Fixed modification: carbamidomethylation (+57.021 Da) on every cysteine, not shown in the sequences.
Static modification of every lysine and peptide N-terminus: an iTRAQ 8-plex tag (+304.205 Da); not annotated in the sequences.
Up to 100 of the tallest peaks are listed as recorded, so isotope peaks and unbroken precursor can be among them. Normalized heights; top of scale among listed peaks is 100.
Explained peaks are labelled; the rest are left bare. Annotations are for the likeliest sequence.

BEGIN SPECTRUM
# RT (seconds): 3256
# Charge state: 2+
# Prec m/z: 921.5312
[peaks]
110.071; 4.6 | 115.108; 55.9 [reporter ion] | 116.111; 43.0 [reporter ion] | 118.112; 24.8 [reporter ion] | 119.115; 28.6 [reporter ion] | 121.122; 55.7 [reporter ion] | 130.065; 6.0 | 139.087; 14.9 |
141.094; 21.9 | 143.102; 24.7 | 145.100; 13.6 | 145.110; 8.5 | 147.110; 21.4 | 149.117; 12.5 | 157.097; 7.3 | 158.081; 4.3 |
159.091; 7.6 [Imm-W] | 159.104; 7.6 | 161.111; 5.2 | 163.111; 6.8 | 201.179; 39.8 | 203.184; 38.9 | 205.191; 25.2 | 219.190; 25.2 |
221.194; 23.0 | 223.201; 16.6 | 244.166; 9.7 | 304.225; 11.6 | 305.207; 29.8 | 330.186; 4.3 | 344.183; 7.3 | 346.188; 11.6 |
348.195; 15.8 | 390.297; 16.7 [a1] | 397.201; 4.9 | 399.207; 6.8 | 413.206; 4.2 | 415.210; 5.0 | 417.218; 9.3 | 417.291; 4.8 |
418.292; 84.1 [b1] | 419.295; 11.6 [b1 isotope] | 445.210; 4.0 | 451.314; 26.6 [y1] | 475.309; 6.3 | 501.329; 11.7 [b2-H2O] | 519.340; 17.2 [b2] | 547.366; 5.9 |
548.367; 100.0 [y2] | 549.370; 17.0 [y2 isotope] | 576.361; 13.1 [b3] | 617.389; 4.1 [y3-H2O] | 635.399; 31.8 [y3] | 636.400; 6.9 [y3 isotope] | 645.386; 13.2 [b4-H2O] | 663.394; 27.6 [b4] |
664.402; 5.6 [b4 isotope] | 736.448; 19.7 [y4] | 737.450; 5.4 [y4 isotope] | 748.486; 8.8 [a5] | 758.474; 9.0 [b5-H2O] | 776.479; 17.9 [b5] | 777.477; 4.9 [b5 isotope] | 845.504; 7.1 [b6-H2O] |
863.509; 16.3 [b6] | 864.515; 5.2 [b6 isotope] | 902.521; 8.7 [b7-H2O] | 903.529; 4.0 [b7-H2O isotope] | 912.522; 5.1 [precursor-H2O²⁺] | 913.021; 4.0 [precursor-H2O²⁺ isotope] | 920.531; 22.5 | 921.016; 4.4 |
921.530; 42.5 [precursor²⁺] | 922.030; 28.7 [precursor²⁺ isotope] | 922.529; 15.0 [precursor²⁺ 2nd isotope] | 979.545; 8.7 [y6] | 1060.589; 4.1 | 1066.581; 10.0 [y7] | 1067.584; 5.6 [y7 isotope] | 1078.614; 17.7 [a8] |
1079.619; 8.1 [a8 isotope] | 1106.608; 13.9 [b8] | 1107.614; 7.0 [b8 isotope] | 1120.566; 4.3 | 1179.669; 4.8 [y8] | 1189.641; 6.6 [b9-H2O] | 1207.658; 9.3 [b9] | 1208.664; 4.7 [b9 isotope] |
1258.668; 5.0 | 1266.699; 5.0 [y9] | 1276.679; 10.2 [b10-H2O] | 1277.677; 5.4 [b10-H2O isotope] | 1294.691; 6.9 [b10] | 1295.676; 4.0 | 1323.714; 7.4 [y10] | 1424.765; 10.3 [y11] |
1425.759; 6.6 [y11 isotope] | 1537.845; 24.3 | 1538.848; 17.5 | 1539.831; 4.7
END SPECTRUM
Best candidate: LTGSLSGWTSPK, 0.99
Mods: only the fixed ones
Error: -1.6 ppm
Matched intensity: 63%
Cleavages seen: 10 of 11
Measured neutral mass: 1841.048 Da
Order not fixed by the main ion series: G7-W8

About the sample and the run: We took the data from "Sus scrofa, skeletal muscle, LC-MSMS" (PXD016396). This sample is of Sus scrofa domesticus origin. The sample: run type: fraction series; strain: Duroc x Landrace x Large White crossbred; material: longissimus dorsi skeletal muscle; multiplexed diets: control (1.31% lysine), lysine deficiency (0.83% lysine), lysine rescue, pooled reference; fraction: 10. The protease used was trypsin. Peptides were fragmented with HCD and the spectra were recorded on Orbitrap Fusion.